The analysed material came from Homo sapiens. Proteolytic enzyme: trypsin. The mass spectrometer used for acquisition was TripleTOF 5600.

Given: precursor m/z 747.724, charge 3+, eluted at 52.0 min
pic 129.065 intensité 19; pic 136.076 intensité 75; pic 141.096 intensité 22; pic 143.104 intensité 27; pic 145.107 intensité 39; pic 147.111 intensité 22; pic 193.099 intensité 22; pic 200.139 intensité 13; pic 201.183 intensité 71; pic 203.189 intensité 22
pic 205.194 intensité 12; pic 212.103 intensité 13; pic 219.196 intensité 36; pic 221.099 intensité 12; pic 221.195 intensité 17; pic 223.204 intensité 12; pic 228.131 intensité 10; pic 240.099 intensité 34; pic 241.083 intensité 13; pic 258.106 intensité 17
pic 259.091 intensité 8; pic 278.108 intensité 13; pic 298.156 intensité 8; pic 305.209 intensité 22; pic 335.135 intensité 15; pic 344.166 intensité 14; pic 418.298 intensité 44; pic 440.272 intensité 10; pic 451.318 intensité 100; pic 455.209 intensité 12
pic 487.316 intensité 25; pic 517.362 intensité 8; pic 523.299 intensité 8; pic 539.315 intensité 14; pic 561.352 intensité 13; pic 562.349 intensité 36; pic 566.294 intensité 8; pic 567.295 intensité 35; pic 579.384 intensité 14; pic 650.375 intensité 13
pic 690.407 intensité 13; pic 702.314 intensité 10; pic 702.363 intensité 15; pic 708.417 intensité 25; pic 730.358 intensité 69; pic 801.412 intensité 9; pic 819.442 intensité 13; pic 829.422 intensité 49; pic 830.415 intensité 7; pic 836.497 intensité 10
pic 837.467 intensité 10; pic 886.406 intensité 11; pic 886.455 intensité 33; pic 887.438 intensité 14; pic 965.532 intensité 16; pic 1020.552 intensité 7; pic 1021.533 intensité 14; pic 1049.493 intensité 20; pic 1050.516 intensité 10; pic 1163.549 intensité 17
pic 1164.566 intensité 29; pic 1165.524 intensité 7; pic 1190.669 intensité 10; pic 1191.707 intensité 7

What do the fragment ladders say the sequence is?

Charge 3+ and m/z 747.724 put the neutral mass of the precursor at 2240.150 Da.

Take water plus a proton (19.018) as the start and read the y series from the C-terminus:
y1 451.318: +432.300 = K(+304.21)
y2 579.384: +128.066 = Q
y3 708.417: +129.033 = E
y5 965.532: +257.115 = a gap (could be A + W, or E + Q, in either order)
Last y ion to whole peptide (MH+): 1275.63 = a gap (residues unknown)

b-ion ladder, read starting at the N-terminus, from a single proton (1.007):
b1 418.298: +417.291 = L/I with the terminal +304.21
b2 567.295: +148.997 = C(+45.99)
b3 730.358: +163.063 = Y
b4 829.422: +99.064 = V
b5 886.455: +57.033 = G
b7 1163.549: +277.094 = a gap (could be N + Y, in either order)

The complement of y 965.532 lies 113.08 from b 1163.549: L/I

Result: [+304.2054]-LC[+45.9877]YVG<gap 277.094>L<gap 257.115>EQK[+304.2054], incomplete where a mass is shown. Leu and Ile weigh the same, so both are written L.

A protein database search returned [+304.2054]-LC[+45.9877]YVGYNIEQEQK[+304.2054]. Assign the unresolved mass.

- YN: calculated 277.106, observed 277.094
- EQ: calculated 257.101, observed 257.115
Peptide mass: 2240.143 Da (calculated).

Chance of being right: 99%
Peak identities: y1 +K[+304.2054] = 451.318 | y2 +Q = 579.384 | y3 +E = 708.417 | y5 +EQ = 965.532 | b1 +[+304.2054]-L = 418.298 | b2 +C[+45.9877] = 567.295 | b3 +Y = 730.358 | b4 +V = 829.422 | b5 +G = 886.455 | b6 +Y = 1049.493 | b7 +N = 1163.549 | y2-17 = 562.349 | y3-18 = 690.407 | y4-17 = 819.442 | a3 = 702.363 | int. GYN = 335.135 | immonium Y = 136.076